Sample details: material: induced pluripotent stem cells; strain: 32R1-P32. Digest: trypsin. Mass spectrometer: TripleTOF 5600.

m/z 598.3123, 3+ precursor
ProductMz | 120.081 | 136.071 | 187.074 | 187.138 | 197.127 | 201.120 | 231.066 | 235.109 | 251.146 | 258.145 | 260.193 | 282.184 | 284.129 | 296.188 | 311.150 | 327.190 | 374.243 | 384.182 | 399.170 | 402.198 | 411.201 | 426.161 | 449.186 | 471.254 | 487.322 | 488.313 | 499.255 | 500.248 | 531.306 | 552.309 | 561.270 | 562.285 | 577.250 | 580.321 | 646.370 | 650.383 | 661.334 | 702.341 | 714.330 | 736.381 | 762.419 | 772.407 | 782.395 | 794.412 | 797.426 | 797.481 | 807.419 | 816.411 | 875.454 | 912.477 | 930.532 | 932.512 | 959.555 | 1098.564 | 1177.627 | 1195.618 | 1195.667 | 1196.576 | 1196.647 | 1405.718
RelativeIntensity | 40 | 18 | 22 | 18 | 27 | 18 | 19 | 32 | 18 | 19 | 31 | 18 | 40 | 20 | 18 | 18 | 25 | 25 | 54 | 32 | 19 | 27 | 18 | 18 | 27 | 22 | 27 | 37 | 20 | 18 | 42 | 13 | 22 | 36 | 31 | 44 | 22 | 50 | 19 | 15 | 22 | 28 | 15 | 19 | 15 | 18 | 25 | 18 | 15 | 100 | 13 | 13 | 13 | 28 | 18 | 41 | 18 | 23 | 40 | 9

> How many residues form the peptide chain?
Peptide length = 15 residues.

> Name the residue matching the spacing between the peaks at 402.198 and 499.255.
The gap equals 97.057 and corresponds to proline (P), which has a residue mass of 97.053.

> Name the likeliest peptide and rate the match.
VSSQPVPWDFYINLK (confidence 0.99)

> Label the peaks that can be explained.
260.193 y2 +LK, 374.243 y3 +N, 487.322 y4 +I, 650.383 y5 +Y, 912.477 y7 +DF, 1098.564 y8 +W, 1195.618 y9 +P, 402.198 b4, 499.255 b5 +P, 1177.627 y9-H2O, 384.182 b4-H2O, 471.254 a5, 120.081 F immonium

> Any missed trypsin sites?
No.

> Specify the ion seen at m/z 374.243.
Peak m/z 374.243 -> y3: the last 3 residues (NLK), charge 1+.